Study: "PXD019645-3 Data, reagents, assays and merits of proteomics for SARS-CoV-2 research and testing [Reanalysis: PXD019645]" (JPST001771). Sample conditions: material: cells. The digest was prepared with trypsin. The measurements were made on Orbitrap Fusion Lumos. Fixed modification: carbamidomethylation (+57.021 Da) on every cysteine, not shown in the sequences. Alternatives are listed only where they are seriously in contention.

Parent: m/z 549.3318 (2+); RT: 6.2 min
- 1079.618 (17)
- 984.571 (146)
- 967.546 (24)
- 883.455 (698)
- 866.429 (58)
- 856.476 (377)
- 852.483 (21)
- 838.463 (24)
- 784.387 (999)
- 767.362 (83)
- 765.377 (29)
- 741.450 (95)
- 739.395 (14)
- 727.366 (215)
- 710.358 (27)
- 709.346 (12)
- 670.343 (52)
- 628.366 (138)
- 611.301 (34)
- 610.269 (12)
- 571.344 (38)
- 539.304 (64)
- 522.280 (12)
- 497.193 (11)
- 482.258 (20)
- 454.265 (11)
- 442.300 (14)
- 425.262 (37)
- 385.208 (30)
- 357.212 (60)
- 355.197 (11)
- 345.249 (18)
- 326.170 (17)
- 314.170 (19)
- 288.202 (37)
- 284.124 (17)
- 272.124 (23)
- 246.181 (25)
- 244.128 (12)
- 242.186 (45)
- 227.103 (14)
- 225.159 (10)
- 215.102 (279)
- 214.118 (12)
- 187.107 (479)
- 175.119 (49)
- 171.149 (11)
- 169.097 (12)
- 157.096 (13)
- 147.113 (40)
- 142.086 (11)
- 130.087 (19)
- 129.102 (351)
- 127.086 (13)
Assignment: LKDIGPEVVK - 99%
Chemical formula: C50H88N12O15; Calculated monoisotopic mass: 1096.6492 Da; Matched intensity: 30%; Backbone bonds with an ion: 8 of 9; Residues whose order the peaks leave open: P6-E7
What each peak is:
| m/z | ion |
|---|---|
| 147.113 | y1 +K |
| 246.181 | y2 +V |
| 345.249 | y3 +V |
| 571.344 | y5 +PE |
| 628.366 | y6 +G |
| 741.450 | y7 +I |
| 856.476 | y8 +D |
| 984.571 | y9 +K |
| 242.186 | b2 +LK |
| 357.212 | b3 +D |
| 852.483 | b8 |
| 129.102 | y1-H2O |
| 130.087 | y1-NH3 |
| 838.463 | y8-H2O |
| 967.546 | y9-NH3 |
| 225.159 | b2-NH3 |
| 284.124 | GPE internal |
| 326.170 | PEV internal |